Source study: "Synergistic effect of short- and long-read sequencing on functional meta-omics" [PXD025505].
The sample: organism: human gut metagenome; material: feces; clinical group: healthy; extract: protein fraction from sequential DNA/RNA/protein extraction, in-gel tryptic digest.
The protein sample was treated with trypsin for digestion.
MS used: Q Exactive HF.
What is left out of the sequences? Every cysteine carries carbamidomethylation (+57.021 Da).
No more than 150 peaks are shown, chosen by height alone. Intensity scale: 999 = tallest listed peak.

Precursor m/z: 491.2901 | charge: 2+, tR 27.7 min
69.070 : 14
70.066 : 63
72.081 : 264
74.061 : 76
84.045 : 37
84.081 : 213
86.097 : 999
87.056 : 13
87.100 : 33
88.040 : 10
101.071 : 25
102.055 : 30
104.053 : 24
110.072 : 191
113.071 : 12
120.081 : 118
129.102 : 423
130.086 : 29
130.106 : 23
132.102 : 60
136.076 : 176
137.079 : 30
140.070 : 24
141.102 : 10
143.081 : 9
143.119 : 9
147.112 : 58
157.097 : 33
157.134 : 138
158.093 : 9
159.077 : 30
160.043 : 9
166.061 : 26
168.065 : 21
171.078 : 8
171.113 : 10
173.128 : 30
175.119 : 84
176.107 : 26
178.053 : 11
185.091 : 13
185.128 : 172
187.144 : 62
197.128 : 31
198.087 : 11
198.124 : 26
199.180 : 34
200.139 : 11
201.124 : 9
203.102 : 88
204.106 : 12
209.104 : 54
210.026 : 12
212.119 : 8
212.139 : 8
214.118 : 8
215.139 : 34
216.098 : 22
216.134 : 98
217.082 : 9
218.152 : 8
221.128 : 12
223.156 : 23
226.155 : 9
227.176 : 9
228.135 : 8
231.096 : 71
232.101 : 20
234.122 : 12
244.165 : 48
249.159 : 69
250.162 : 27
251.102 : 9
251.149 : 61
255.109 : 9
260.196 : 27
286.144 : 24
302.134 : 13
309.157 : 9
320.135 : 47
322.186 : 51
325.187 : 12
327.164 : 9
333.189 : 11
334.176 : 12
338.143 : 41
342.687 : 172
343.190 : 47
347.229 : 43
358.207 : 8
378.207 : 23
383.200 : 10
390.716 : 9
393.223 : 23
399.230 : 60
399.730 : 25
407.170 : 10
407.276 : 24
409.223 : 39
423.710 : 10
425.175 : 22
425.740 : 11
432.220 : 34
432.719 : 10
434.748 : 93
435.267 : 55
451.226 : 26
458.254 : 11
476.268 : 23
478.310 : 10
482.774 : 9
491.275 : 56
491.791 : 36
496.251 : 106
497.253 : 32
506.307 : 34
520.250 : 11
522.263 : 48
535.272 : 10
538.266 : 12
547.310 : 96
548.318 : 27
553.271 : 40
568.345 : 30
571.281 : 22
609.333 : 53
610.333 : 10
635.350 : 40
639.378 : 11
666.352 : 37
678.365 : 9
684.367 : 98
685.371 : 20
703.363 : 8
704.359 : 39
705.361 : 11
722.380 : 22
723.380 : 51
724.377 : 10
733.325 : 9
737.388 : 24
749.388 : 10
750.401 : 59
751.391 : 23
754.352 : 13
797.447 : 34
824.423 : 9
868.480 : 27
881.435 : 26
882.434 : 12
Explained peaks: 84.045 = imm E-H2O, 84.081 = imm K-NH3, 86.097 = imm L/I, 87.100 = imm L/I M+1, 102.055 = imm E, 110.072 = imm H, 132.102 = y1, 157.134 = a2, 185.128 = b2, 198.124 = int SK-H2O, 209.104 = int HA, 216.134 = int SK, 217.082 = int ES, 223.156 = int IH-CO, 251.149 = int IH, 260.196 = y2, 320.135 = int HAE-H2O, 322.186 = int AIH, 334.176 = y6-NH3(2+), 338.143 = int HAE, 342.687 = y6(2+), 343.190 = y6(2+) M+1, 347.229 = y3, 390.716 = y7-NH3(2+), 393.223 = int AIHA, 399.230 = y7(2+), 399.730 = y7(2+) M+1, 407.276 = a4, 425.175 = int HAES, 425.740 = b8(2+), 434.748 = y8(2+), 435.267 = b4, 451.226 = int IHAE, 458.254 = y4-H2O, 476.268 = y4, 478.310 = a5, 482.774 = precursor-NH3(2+), 506.307 = b5, 547.310 = y5, 548.318 = y5 M+1, 635.350 = b6, 666.352 = y6-H2O, 684.367 = y6, 685.371 = y6 M+1, 704.359 = b7-H2O, 705.361 = b7-H2O M+1, 722.380 = b7, 797.447 = y7, 868.480 = y8
ID: IAIHAESKL, 0.99
Calculated mass: 980.5655 Da
Share of listed intensity explained: 51%
Measured neutral mass: 980.566 Da